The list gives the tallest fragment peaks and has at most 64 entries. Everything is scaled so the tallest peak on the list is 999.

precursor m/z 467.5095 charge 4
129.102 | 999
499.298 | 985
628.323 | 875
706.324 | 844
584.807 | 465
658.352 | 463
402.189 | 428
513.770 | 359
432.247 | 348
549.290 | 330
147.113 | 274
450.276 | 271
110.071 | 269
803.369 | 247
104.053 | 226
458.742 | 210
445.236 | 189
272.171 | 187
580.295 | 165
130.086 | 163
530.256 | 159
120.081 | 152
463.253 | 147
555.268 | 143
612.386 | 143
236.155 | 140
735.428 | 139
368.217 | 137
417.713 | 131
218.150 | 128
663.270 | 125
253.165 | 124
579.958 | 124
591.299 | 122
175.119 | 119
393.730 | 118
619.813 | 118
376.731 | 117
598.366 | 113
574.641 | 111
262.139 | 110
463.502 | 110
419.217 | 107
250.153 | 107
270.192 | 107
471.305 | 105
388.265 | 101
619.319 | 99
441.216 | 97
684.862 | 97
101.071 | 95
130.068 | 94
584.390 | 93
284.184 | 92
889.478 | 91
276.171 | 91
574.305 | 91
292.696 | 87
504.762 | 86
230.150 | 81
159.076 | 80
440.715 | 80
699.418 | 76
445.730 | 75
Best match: IRTQISAAHTREQLDK (firm)
Mods: none | Precursor error: +0.9 ppm | Matched intensity: 54% | Cleavages seen: 9 of 15 | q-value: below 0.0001 | Protein's organism: Akkermansia muciniphila | Observed mass: 1866.009 Da | Residues the ladder does not order: I1-R2, T3-Q4, T10-L14
Peak identities:
101.071,imm(Q)
110.071,imm(H)
129.102,y1-H2O
130.086,y1-NH3
147.113,y1
159.076,int. SA
250.153,b4^2
253.165,b2-NH3
262.139,y2
270.192,b2
376.731,b7-H2O^2
419.217,y11^3
445.236,y7^2
463.253,precursor-NH3^4
463.502,precursor-NH3^4 isotope
471.305,a4
499.298,b4
504.762,y8-H2O^2
513.770,y8^2
549.290,y9^2
574.305,b15^3
574.641,b15^3 isotope
584.390,a5
584.807,y10^2
612.386,b5
619.319,y11-H2O^2
619.813,y11-NH3^2
628.323,y11^2
684.862,y12^2
699.418,b6
889.478,y7

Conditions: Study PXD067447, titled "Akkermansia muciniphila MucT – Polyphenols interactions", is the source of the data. Sample from Akkermansia muciniphila ATCC BAA-835. Sample details: strain: MucT (ATCC BAA-835); material: cells; medium: basal medium; treatment: vehicle control; time: 21 h. For digestion, trypsin was used. Fragment spectra were generated by HCD and measured on Orbitrap Exploris 480.